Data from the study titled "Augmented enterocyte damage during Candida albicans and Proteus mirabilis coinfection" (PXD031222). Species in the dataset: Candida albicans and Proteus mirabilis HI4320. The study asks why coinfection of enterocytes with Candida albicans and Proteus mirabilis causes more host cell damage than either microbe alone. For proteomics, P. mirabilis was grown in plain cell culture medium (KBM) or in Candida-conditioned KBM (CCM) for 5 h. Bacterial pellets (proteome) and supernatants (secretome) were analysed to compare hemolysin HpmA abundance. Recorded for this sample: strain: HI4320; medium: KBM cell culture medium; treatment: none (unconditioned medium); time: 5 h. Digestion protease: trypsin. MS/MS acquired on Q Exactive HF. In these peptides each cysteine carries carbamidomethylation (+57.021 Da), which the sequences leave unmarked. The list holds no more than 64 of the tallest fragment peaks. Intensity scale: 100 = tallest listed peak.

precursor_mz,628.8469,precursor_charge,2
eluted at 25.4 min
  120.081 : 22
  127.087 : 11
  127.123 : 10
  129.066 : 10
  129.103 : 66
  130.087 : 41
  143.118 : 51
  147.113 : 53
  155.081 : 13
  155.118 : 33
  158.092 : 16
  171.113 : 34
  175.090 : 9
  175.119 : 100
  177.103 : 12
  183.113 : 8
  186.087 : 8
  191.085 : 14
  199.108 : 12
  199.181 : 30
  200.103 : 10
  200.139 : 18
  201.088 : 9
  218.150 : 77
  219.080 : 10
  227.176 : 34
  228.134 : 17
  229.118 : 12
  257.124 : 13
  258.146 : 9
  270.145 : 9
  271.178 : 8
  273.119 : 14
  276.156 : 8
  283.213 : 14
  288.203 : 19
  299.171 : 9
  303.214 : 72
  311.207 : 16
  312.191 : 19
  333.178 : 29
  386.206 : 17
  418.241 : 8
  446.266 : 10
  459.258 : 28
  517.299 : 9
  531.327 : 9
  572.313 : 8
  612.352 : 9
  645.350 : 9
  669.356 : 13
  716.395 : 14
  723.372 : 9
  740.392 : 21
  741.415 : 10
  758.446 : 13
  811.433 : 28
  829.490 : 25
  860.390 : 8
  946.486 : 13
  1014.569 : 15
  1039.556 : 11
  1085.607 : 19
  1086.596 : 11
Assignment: (+26.02)-KGVTEAGAAIDAK - moderate, 80%
Measured neutral mass: 1255.679 Da
Fragment ions:
  120.081 : 22 unassigned
  127.087 : 11 unassigned
  127.123 : 10 a1+
  129.066 : 10 unassigned
  129.103 : 66 y1-H2O+
  130.087 : 41 y1-NH3+
  143.118 : 51 unassigned
  147.113 : 53 y1+
  155.081 : 13 unassigned
  155.118 : 33 b1+
  158.092 : 16 unassigned
  171.113 : 34 unassigned
  175.090 : 9 unassigned
  175.119 : 100 unassigned
  177.103 : 12 unassigned
  183.113 : 8 unassigned
  186.087 : 8 unassigned
  191.085 : 14 unassigned
  199.108 : 12 unassigned
  199.181 : 30 unassigned
  200.103 : 10 internal AGA
  200.139 : 18 y2-H2O+
  201.088 : 9 unassigned
  218.150 : 77 y2+
  219.080 : 10 unassigned
  227.176 : 34 unassigned
  228.134 : 17 unassigned
  229.118 : 12 unassigned
  257.124 : 13 unassigned
  258.146 : 9 internal GVT
  270.145 : 9 unassigned
  271.178 : 8 unassigned
  273.119 : 14 unassigned
  276.156 : 8 unassigned
  283.213 : 14 a3+
  288.203 : 19 unassigned
  299.171 : 9 unassigned
  303.214 : 72 unassigned
  311.207 : 16 b3+
  312.191 : 19 unassigned
  333.178 : 29 y3+
  386.206 : 17 unassigned
  418.241 : 8 unassigned
  446.266 : 10 y4+
  459.258 : 28 unassigned
  517.299 : 9 y5+
  531.327 : 9 unassigned
  572.313 : 8 unassigned
  612.352 : 9 unassigned
  645.350 : 9 unassigned
  669.356 : 13 b7+
  716.395 : 14 y8+
  723.372 : 9 b8-NH3+
  740.392 : 21 b8+
  741.415 : 10 unassigned
  758.446 : 13 unassigned
  811.433 : 28 b9+
  829.490 : 25 unassigned
  860.390 : 8 unassigned
  946.486 : 13 y10+
  1014.569 : 15 unassigned
  1039.556 : 11 unassigned
  1085.607 : 19 unassigned
  1086.596 : 11 unassigned